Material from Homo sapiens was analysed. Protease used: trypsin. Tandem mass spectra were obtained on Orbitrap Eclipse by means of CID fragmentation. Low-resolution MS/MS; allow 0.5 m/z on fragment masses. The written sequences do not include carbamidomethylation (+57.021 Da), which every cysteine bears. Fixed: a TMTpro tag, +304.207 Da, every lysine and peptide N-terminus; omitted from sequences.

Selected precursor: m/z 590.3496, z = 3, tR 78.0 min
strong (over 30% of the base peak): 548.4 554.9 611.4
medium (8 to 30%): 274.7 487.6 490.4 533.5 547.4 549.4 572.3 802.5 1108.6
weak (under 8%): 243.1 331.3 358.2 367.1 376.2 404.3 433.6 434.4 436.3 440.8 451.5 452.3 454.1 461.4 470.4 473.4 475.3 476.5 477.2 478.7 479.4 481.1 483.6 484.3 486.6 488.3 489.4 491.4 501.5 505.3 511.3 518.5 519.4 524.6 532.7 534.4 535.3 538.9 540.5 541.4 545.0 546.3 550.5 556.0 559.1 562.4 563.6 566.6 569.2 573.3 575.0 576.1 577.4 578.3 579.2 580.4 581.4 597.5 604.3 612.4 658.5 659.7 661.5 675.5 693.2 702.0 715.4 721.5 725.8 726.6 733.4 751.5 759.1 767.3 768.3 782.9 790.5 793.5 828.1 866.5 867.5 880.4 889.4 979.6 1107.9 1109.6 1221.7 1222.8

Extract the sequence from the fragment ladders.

Given a precursor m/z of 590.3496 and a charge of 3+, the neutral mass equals 1768.027 Da.

Here is the y series, read from the C-terminus and starting from water plus a proton (19.018):
y1 451.5: +432.5 = K(+304.21)
y2 548.4: +96.9 = P
y3 661.5: +113.1 = L/I
Intact peptide (MH+) less the final y ion: 1107.5 = an unread stretch

From the N-terminus, the b series, with one proton (1.007) as its origin:
b2 533.5: +532.5 = a gap that could be D + L/I, or E + V, or M + P, or N + N, after taking off the terminal +304.21
b3 604.3: +70.8 = A
b4 751.5: +147.2 = F
b5 866.5: +115.0 = D
b7 1108.6: +242.1 = a gap that could be E + L/I, or N + Q
b8 1221.7: +113.1 = L/I
Whole peptide (MH+, less water) minus the last b ion: 529.3 = a gap that could be K(+304.21) + P

Sequence with mass gaps: <gap 532.5>AFD<gap 242.1>LPK. Each L may be isoleucine.

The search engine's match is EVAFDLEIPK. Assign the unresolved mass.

532.5: [TMTpro]-EV, 532.318 by calculation
242.1: LE, 242.127 by calculation
Peptide mass: 1768.027 Da (calculated).

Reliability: 0.99
Peak labels: 274.7 = y2(2+), 331.3 = y3(2+), 451.5 = y1, 452.3 = y1+i, 490.4 = b6(2+), 505.3 = a2, 533.5 = b2, 534.4 = b2+i, 548.4 = y2, 549.4 = y2+i, 554.9 = b7(2+), 604.3 = b3, 611.4 = b8(2+), 661.5 = y3, 733.4 = b4-H2O, 751.5 = b4, 866.5 = b5, 867.5 = b5+i, 1108.6 = b7, 1109.6 = b7+i, 1221.7 = b8, 1222.8 = b8+i